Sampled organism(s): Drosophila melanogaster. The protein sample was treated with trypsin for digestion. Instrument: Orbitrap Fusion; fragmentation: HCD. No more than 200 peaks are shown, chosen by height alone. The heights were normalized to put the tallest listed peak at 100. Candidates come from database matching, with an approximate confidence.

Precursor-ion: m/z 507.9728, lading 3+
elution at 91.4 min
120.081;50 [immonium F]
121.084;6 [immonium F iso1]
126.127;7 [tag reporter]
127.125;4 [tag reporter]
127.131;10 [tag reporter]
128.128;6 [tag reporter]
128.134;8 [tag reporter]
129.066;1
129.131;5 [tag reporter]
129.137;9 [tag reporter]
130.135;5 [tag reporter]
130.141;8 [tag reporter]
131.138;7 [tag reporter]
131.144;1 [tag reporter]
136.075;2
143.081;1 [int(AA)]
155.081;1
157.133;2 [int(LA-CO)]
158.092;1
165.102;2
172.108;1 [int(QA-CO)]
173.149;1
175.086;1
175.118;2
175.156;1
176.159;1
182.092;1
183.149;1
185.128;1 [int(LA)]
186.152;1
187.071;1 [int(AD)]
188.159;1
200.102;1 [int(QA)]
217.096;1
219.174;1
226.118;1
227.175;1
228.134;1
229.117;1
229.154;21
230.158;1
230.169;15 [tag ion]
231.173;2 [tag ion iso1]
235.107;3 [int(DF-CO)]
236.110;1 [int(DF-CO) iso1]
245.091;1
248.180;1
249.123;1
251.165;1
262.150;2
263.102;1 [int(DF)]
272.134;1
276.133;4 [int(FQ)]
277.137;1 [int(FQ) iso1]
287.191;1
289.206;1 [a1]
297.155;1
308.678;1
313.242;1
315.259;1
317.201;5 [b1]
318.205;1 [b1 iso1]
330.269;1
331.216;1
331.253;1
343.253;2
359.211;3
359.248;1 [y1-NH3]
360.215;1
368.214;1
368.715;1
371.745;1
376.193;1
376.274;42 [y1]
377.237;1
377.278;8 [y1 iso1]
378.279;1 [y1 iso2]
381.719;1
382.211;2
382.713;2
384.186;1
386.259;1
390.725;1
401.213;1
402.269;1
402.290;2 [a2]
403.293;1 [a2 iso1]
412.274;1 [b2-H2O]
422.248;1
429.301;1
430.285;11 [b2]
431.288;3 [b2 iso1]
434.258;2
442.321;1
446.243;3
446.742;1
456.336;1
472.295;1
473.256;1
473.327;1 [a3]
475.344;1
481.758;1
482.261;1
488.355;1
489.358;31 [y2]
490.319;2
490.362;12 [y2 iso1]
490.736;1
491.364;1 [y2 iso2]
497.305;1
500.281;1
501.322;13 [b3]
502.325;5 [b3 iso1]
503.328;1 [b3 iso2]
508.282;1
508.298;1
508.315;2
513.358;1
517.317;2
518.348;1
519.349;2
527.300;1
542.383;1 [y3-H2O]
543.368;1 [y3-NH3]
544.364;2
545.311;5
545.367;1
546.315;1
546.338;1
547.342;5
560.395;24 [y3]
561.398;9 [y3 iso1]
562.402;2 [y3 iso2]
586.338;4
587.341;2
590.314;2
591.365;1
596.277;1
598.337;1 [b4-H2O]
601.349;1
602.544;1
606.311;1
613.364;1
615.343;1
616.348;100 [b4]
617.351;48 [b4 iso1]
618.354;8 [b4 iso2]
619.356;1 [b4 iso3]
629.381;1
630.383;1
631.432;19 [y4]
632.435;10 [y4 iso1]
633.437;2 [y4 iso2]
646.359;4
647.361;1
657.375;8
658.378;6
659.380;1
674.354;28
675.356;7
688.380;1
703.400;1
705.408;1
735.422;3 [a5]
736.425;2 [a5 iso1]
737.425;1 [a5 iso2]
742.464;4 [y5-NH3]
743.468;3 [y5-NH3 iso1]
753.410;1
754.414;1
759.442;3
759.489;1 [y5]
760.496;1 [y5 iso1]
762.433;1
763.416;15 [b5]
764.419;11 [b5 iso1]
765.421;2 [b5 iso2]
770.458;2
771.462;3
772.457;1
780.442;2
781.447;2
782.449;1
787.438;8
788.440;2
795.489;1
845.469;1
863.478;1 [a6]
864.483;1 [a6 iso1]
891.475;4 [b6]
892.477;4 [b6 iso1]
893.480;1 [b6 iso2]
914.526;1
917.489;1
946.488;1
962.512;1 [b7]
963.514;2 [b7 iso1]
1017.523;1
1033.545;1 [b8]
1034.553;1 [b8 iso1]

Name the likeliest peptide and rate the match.
(+229.16)-SLADFQAALK(+229.16) - almost certain

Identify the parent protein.
26S proteasome non-ATPase regulatory subunit 11 (Rpn6, Q7KLV9), residues 298 to 307.

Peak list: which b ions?
b1, b2, b3, b4, b5, b6, b7 and b8.

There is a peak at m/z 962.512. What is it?
For m/z 962.512, the assignment is b7: the first 7 residues (SLADFQA), charge 1+.